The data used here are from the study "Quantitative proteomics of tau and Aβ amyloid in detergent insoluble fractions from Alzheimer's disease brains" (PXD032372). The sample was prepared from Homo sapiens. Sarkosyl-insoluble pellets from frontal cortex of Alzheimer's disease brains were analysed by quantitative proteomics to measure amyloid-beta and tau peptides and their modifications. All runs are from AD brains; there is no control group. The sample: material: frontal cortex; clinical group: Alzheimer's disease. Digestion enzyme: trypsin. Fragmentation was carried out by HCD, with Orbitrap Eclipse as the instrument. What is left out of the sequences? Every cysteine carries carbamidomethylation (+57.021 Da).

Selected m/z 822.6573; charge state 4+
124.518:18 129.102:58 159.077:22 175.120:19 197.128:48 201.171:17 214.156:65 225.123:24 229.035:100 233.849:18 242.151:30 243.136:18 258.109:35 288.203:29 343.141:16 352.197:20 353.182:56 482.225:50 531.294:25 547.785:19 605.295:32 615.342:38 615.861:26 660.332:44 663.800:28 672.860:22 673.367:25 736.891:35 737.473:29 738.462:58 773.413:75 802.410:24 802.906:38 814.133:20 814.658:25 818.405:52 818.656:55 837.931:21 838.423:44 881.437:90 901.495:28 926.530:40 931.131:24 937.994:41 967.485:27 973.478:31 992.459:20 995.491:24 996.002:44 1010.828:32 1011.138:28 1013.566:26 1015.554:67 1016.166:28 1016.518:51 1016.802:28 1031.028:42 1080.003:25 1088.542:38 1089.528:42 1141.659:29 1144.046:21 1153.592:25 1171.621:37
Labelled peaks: 159.077 internal SA, 175.120 y1, 214.156 a2, 225.123 b2-NH3, 242.151 b2, 243.136 internal EL, 258.109 internal QE, 288.203 y2, 352.197 b3-H2O, 353.182 b3-NH3, 482.225 b4-NH3, 531.294 y4, 547.785 b9-H2O²⁺, 605.295 b10-H2O²⁺, 615.342 y10²⁺, 660.332 y5, 672.860 y11²⁺, 673.367 y11²⁺+i, 736.891 y12²⁺, 773.413 y6, 802.410 y13²⁺, 802.906 y13²⁺+i, 818.405 precursor-NH3⁴⁺, 818.656 precursor-NH3⁴⁺+i, 837.931 y14²⁺, 881.437 y15²⁺, 901.495 y7, 937.994 y16²⁺, 967.485 b8-NH3, 973.478 y25³⁺, 995.491 y17²⁺, 1015.554 y8, 1016.166 y26³⁺, 1031.028 y18²⁺, 1080.003 y19-NH3²⁺, 1088.542 y19²⁺, 1144.046 y20-NH3²⁺
Best candidate: QLQELEDKQN[Deamidated]ADISAMQDTINKLENELR
Posterior probability: 0.70
Runners-up: Q[Deamidated]LQELEDKQNADISAMQDTINKLENELR, probability 0.10; QLQELEDKQNADISAMQDTINKLENELR selected as M+1, probability 0.10
Measured neutral mass: 3286.600 Da